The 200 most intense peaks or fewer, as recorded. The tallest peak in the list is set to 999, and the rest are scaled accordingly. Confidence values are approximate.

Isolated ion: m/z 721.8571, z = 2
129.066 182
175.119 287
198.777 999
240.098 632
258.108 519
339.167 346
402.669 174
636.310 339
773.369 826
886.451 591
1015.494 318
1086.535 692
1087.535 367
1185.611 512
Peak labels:
175.119	y1
636.310	y5
773.369	y6
886.451	y7
1015.494	y8
1086.535	y9
1185.611	y10
258.108	b2
240.098	b2-H2O
339.167	b3-H2O
1087.535	y9 isotope
What it could be:
#1 EQVAELHQAFDR (99%)
Modified residues: none
Theoretical neutral mass: 1441.6950 Da
Precursor error: +3.2 ppm
Share of listed intensity explained: 80%
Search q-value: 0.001
Protein match: Calmodulin-like 5 (Calml5, A0ABK0LHY7)
Residues: 8-19
Measured neutral mass: 1441.700 Da
Residues whose order the peaks leave open: E1-Q2, Q8-D11

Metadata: The biological source of the sample is Rattus norvegicus. Sample details: method: nanoLC-MS/MS, data-dependent acquisition, label-free. The proteins had been digested by trypsin.